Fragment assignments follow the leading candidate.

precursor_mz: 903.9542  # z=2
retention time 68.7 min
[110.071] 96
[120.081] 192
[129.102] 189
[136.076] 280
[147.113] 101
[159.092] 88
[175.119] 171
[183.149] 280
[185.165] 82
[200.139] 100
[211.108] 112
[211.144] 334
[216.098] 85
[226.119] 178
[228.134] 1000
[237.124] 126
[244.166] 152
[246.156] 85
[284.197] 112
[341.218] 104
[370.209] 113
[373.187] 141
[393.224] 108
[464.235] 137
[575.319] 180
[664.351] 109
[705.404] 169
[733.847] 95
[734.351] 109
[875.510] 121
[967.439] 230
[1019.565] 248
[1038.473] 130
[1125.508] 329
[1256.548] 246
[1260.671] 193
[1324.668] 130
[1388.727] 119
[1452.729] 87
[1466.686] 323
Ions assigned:
228.134  b2
211.144  internal IP
1125.508  y11
1466.686  y14
183.149  internal IP-CO
1256.548  y12
967.439  y9
129.102  y1-H2O
464.235  y4
1038.473  y10
211.108  b2-NH3
664.351  y6
734.351  y14^2 M+1
341.218  b3
147.113  y1
200.139  a2
733.847  y14^2
216.098  internal SAG
Top hit: LNIPLMSAGMDTVTESK, 99%
PTMs: none
Precursor error: +1.9 ppm
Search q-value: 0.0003
Measured neutral mass: 1805.894 Da

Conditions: Protease used: trypsin. Instrument = Orbitrap Exploris 480; fragmentation = HCD.